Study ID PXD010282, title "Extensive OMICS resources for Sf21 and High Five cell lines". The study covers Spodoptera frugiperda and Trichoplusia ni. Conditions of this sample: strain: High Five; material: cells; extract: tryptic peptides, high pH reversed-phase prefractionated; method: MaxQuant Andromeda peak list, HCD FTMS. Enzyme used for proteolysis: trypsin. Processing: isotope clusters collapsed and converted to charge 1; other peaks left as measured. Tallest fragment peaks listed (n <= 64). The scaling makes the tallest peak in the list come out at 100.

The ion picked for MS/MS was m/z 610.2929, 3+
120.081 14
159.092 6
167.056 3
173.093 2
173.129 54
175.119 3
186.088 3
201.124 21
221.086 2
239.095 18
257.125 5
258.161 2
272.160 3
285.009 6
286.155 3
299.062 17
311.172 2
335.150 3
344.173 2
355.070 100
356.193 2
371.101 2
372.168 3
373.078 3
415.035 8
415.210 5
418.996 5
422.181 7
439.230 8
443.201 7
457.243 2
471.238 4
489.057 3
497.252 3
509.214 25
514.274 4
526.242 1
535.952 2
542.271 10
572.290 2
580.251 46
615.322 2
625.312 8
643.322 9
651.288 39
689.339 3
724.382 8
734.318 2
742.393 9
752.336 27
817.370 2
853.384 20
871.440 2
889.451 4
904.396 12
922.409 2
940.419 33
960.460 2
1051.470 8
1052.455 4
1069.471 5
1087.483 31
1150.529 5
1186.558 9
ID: TVAGGAWVFSTTAASSC(+57.02)R (very strong)
Elemental formula: C78H121N23O26S
Explained intensity: 63%
Bonds covered: 14 of 17
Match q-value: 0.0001
Protein's organism: Spodoptera frugiperda
Stretches of unproven order: T1-V2, G4-A6
Ions assigned:
120.08  imm F
159.09  imm W
173.09  internal TA
173.13  a2
175.12  y1
186.09  internal AGG
201.12  b2
257.13  internal AGGA
258.16  internal WV-CO
272.16  b3
286.16  internal WV
311.17  b4-H2O
335.15  y2
372.17  internal GGAW
422.18  y3
439.23  b6-H2O
457.24  b6
509.21  y4
580.25  y5
615.32  a7
625.31  b7-H2O
643.32  b7
651.29  y6
724.38  b8-H2O
742.39  b8
752.34  y7
853.38  y8
871.44  b9-H2O
889.45  b9
922.41  y9-H2O
940.42  y9
1069.47  y10-H2O
1087.48  y10
1186.56  y11